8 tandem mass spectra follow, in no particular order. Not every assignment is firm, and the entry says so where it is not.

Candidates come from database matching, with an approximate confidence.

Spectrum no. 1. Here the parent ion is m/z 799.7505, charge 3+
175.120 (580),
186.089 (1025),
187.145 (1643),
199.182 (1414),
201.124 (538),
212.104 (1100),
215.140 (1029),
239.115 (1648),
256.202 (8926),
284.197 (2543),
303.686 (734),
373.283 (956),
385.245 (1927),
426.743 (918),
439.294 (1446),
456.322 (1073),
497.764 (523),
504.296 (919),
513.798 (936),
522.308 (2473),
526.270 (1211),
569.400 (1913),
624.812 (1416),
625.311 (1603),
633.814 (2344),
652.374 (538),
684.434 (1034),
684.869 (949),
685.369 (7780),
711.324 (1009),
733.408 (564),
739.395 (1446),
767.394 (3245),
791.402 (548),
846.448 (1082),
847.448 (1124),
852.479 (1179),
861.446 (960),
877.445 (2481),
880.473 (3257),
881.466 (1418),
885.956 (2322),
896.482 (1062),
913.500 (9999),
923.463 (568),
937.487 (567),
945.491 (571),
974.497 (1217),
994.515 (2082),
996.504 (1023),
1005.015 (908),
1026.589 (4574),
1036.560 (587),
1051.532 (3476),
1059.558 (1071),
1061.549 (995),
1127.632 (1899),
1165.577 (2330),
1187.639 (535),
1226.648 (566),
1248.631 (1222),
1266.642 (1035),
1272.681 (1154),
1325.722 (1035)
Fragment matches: nothing assigned
Interpretation: unknown

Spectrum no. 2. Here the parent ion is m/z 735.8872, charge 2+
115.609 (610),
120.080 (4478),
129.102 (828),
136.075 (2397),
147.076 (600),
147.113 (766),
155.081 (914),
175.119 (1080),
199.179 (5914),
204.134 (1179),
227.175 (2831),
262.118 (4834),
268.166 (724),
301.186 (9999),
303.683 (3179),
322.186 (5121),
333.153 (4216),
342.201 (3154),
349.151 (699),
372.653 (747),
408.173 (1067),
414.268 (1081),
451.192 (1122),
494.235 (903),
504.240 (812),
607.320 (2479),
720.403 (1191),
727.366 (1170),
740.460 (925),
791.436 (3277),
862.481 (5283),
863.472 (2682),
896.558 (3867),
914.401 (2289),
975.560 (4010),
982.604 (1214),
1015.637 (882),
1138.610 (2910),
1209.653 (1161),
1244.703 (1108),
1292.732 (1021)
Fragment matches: y8 = 862.481, y2 = 322.186, b2 = 262.118, F immonium = 120.080, b3 = 333.153, y9 = 975.560, y10 = 1138.610, Y immonium = 136.075, parent-NH3²⁺ = 727.366, y11 = 1209.653, y1 = 175.119, internal NAY = 349.151
Interpretation: FNAYLGALLADFR
Certainty: 0.85
Lower-ranked matches: none of these [0.15]
Apparently also in the isolation window: LLDFGAIVNLLPGK, charge 2, m/z 735.44; its peaks: y1 = 147.113, y2 = 204.134, b2 = 227.175, y3 = 301.186, b3 = 342.201, y4 = 414.268, y7 = 740.460

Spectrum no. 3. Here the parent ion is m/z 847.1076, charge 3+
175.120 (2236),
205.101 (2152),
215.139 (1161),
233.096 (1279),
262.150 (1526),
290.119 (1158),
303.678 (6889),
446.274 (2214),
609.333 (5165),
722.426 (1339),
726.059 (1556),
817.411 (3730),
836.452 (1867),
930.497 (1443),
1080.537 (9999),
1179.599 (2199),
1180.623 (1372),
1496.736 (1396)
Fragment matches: y9 = 1080.537, y5 = 609.333, b8 = 817.411, y1 = 175.120, y4 = 446.274, y10 = 1179.599, a2 = 205.101, y7 = 836.452, y2 = 262.150, b9 = 930.497, y13 = 1496.736, y6 = 722.426, b2 = 233.096, internal IT = 215.139, b3 = 290.119
Interpretation: TMGLDSVLIITDTVDENLYLASR
Certainty: 0.99

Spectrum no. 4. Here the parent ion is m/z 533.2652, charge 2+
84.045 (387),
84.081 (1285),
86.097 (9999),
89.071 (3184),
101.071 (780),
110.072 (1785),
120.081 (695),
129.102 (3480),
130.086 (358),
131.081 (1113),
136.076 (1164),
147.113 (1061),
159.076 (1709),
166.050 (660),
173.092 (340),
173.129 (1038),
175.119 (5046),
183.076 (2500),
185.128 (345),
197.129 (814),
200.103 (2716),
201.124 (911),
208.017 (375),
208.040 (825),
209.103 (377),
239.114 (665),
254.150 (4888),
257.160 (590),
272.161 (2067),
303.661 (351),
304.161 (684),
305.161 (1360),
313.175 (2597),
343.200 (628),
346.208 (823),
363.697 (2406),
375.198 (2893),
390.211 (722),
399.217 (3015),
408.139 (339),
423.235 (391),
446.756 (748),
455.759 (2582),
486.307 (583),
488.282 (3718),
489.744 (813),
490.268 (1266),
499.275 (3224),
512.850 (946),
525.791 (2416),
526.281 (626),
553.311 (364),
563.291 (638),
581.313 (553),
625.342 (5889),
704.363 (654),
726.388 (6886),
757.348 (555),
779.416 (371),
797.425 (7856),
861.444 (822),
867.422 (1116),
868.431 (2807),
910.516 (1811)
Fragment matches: nothing assigned
Interpretation: unassigned

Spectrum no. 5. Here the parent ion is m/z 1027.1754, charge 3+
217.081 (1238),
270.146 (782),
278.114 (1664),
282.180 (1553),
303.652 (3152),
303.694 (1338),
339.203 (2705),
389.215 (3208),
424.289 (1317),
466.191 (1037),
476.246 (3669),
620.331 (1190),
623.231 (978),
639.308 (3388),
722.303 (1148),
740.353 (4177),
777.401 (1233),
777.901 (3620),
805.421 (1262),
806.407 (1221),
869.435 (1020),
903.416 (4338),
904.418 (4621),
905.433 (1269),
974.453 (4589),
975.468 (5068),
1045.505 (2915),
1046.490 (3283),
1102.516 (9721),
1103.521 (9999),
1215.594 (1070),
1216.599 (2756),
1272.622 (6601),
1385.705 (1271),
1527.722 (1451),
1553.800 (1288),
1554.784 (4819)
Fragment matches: nothing assigned
Interpretation: unidentified

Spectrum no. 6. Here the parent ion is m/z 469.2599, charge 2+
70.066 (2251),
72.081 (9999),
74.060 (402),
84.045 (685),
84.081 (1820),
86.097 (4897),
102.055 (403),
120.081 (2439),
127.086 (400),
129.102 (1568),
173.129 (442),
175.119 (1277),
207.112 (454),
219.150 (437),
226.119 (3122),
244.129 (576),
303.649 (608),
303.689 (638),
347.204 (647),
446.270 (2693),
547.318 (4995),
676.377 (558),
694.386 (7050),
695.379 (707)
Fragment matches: V immonium = 72.081, y6 = 694.386, y5 = 547.318, b3-H2O = 226.119, y4 = 446.270, F immonium = 120.081, y1 = 175.119, y3 = 347.204, b3 = 244.129, y6-H2O = 676.377, T immonium = 74.060
Interpretation: GSVFTVTAR
Certainty: 0.95

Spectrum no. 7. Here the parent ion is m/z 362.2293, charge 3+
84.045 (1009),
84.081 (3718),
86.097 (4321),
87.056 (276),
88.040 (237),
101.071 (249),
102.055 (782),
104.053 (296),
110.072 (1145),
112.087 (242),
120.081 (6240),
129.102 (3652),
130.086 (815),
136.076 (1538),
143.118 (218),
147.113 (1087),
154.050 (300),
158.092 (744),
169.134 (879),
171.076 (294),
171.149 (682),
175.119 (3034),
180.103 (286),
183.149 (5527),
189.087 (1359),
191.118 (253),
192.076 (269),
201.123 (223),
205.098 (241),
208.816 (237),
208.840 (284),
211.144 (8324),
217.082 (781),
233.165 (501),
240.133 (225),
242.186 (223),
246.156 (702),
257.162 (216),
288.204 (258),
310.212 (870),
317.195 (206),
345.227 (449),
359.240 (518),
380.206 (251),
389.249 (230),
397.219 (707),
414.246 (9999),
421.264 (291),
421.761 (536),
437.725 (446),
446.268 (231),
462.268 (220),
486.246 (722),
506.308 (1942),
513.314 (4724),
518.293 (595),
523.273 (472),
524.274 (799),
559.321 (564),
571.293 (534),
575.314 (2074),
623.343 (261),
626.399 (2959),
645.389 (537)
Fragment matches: nothing assigned
Interpretation: unidentified

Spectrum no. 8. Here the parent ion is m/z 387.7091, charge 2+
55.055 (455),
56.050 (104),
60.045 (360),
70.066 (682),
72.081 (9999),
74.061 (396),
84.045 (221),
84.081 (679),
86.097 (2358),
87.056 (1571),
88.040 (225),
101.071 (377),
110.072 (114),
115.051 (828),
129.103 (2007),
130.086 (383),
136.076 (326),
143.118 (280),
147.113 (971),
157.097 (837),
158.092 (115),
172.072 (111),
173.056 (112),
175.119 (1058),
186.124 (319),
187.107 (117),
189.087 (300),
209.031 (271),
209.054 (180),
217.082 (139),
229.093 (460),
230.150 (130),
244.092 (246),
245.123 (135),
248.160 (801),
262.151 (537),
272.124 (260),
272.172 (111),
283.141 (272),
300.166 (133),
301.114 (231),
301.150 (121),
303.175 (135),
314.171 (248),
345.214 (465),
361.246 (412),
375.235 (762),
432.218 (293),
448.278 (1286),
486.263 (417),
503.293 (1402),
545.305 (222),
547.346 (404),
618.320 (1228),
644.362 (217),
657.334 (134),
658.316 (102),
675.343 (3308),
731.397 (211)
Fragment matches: V immonium = 72.081, y6 = 675.343, L/I immonium = 86.097, a2 = 129.103, y4 = 503.293, y5 = 618.320, y1 = 175.119, b2 = 157.097, y3 = 375.235, y2 = 262.151, y4-NH3 = 486.263, Q immonium = 101.071, S immonium = 60.045, b3 = 272.124, internal DQ = 244.092, internal GDQ = 301.114, D immonium = 88.040, Q-NH3 immonium = 84.045, y2-NH3 = 245.123, y6-H2O = 657.334, y5-NH3²⁺ = 301.150, y1-NH3 = 158.092, internal GD = 173.056, y6-NH3 = 658.316
Interpretation: VGDQLSR
Certainty: 0.95

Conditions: Taxonomy: Burkholderia sp. H5.7(2011). Recorded for this sample: strain: SRS-46; genome: SAMN08567954; material: cells; treatment: uranyl nitrate; dose: 1000 µM uranium; time: 1 day; medium: 4 M medium with 0.04% yeast extract. The protein sample was treated with trypsin for digestion. Analysis was carried out on Q Exactive.